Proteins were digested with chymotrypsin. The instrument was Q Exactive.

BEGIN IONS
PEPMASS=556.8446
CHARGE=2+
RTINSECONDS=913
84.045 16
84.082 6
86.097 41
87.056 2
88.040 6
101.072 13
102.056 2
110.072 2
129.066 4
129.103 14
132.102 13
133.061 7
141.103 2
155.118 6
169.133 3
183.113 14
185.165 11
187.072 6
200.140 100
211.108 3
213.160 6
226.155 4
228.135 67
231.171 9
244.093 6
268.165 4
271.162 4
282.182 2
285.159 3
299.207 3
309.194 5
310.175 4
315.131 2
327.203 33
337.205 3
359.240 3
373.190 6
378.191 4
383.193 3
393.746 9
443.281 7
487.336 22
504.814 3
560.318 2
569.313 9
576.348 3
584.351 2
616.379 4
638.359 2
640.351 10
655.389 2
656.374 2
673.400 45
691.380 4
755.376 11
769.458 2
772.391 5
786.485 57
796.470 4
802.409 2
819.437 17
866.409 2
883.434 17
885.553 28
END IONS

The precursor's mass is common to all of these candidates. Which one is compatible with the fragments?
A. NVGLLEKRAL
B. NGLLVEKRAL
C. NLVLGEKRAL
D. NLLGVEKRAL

The answer is NLVLGEKRAL, option C.

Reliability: 0.99
Annotation:
84.05	E-H2O immonium
84.08	K-NH3 immonium
86.10	L/I immonium
87.06	a1
102.06	E immonium
132.10	y1
185.17	internal-LV-CO
187.07	internal-GE
200.14	a2
211.11	b2-NH3
213.16	internal-LV
228.14	b2
299.21	a3
309.19	b3-H2O
310.18	b3-NH3
327.20	b3
337.21	y6++
359.24	y3
393.75	y7++
443.28	y8++
487.34	y4
616.38	y5
655.39	y6-H2O
656.37	y6-NH3
673.40	y6
769.46	y7-NH3
786.49	y7
885.55	y8